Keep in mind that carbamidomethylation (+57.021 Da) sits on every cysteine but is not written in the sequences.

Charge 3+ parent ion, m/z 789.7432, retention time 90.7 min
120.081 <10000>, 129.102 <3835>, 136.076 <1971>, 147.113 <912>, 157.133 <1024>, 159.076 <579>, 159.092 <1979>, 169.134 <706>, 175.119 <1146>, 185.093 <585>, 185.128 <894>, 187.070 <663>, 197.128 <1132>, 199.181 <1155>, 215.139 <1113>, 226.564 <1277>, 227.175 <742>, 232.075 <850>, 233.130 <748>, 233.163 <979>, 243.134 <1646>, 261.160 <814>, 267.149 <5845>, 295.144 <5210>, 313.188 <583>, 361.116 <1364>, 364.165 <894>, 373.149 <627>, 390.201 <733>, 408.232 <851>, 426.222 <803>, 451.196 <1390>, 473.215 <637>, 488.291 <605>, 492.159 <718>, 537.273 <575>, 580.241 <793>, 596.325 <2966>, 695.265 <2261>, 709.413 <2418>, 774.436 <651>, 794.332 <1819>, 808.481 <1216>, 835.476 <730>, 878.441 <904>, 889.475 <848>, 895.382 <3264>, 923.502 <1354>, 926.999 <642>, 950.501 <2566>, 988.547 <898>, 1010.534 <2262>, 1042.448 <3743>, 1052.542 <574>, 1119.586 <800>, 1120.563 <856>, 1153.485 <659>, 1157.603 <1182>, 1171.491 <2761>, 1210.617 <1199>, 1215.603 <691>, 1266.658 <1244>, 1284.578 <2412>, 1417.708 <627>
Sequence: KLTMFTIDPYFSDVIGINHR, confident, 99%
Modified residues: none | Chemical formula: C109H167N27O30S | Bond coverage: 10 of 19 | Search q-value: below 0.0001 | From protein: 3-oxoacyl-(Acyl-carrier-protein) synthase III (Ferpe_0636, H9UB72) | Location: 25-44 | Taxon: Fervidobacterium pennivorans | Specificity: one end was not made by the enzyme | Order not fixed by the main ion series: K1-I7, P9-Y10, G16-I17, N18-H19
Fragment ions: 175.119 [y1], 426.222 [y3], 596.325 [y5], 709.413 [y6], 808.481 [y7], 923.502 [y8], 1010.534 [y9], 1157.603 [y10], 1417.708 [y12], 835.476 [b7], 950.501 [b8], 1210.617 [b10], 120.081 [imm. F], 136.076 [imm. Y]

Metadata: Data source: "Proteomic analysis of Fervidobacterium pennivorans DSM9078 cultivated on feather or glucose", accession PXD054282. The origin of the sample is Fervidobacterium pennivorans DSM 9078. The proteins underwent trypsin digestion. The mass spectrometer was Orbitrap Exploris 480.